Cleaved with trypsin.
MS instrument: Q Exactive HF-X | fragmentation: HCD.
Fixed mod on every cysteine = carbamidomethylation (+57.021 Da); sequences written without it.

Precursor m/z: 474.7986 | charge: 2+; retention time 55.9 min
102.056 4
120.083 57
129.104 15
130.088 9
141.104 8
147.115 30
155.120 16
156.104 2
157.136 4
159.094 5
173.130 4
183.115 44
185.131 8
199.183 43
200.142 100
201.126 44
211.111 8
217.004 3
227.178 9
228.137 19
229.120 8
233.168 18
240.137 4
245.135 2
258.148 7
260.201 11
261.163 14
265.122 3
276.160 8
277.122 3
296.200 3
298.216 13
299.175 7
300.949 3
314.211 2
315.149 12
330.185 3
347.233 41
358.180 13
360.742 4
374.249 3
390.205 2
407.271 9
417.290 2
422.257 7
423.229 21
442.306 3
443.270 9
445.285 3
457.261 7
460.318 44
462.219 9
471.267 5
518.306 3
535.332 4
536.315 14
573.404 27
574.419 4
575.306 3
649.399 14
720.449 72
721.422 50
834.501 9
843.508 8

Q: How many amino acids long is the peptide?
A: It has 8 residues.

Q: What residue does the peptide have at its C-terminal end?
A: Lysine, written K.

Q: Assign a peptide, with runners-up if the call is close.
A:
* EVFLISLK (confidence 0.99)

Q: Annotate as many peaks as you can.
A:
ion	m/z
y(1)	147.12
y(2)	260.20
y(3)	347.23
y(4)	460.32
y(5)	573.40
y(6)++	360.74
b(2)	229.12
y(1)-H2O	129.10
y(1)-NH3	130.09
y(4)-H2O	442.31
b(2)-H2O	211.11
b(3)-H2O	358.18
b(4)-H2O	471.27
a(1)	102.06
a(2)	201.13
internal-LIS-H2O	296.20
internal-LIS	314.21
internal-FLI	374.25
imm. F	120.08
Likely also present: NIALLFEK (2+, m/z 474.29): b(2) 228.14, y(2) 276.16, b(3) 299.18, y(3) 423.23, y(4) 536.32, y(5) 649.40